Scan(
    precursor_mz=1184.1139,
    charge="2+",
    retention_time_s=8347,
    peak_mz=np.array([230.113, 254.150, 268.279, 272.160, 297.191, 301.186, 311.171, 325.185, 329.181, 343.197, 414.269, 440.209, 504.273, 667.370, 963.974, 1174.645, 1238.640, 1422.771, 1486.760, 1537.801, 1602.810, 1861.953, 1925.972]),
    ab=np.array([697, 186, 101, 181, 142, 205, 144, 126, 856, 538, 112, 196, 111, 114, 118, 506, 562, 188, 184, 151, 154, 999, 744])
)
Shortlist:
* ISAAVPAGVDFTPLM[+15.9949]TLYLTDR (90%)
Elemental formula: C107H171N25O33S | Theoretical neutral mass: 2366.2192 Da | Precursor error: -2.5 ppm | Backbone bonds with an ion: 7 of 21 | Protein match: Dihydroorotase, mitochondrial (CHLRE_11g467550v5, A0A2K3D822) | Species: Chlamydomonas reinhardtii | Residues whose order the peaks leave open: I1-A3, P6-G8, V9-T12, P13-M15, T16-Y18, L19-R22
Peak assignments: 230.113 internal-SAA, 254.150 b3-H2O, 272.160 b3, 325.185 b4-H2O, 329.181 internal-SAAV, 343.197 b4, 504.273 y4, 667.370 b8, 1174.645 y10-CH4SO, 1238.640 y10, 1486.760 b15, 1925.972 y17

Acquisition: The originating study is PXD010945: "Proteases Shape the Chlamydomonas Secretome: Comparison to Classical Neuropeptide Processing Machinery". The origin of the sample is Chlamydomonas reinhardtii. Conditions of this sample: material: soluble secretome of mating gametes; extract: SDS-PAGE gel slice, tryptic digest. Enzymatic digestion was performed using trypsin. Acquisition instrument: Orbitrap Fusion.